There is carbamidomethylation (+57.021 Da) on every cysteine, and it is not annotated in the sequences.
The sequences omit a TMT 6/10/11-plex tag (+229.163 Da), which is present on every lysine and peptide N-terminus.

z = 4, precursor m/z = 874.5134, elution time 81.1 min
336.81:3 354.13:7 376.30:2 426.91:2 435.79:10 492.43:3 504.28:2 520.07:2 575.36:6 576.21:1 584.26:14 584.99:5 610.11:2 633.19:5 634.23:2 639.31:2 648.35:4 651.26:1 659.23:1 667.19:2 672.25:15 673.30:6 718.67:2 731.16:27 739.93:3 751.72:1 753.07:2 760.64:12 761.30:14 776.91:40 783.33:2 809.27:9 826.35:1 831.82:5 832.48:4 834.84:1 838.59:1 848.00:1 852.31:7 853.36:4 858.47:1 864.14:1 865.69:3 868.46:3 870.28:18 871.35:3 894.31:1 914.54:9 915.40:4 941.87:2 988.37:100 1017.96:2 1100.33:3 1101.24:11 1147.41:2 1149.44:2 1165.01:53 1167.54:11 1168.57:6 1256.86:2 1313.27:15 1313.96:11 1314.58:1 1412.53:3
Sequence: GPAVLPEPLKPQAAFPQQPSLPTPAQK (0.99)
Modified residues: only the fixed ones
Error: -0.7 ppm
Share of listed intensity explained: 63%
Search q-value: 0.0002
Measured neutral mass: 3494.024 Da
Fragment assignments: b15++ = 988.37, b18++ = 1165.01, b10++ = 731.16, y4 = 672.25, b21++ = 1313.27, y9++ = 584.26, y12++ = 761.30, y9 = 1167.54, y6++ = 435.79, b14++ = 914.54, y6-H2O = 852.31, y4 isotope = 673.30, y3 = 575.36, y9 isotope = 1168.57, y10++ = 648.35, b23++ = 1412.53, y7++ = 492.43, y4++ = 336.81, b20++ = 1256.86, y2 = 504.28, y1 = 376.30, y3 isotope = 576.21

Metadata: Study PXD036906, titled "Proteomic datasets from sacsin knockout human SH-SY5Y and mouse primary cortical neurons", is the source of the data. Sampled organism(s): Mus musculus. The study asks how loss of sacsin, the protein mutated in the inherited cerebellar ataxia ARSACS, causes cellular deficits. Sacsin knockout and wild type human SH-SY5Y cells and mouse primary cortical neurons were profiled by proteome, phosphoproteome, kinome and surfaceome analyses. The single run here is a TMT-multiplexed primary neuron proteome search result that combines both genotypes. Peptides were produced with trypsin as the protease. The experiment used CID for fragmentation. MS2 resolution: low (0.5 m/z tolerance).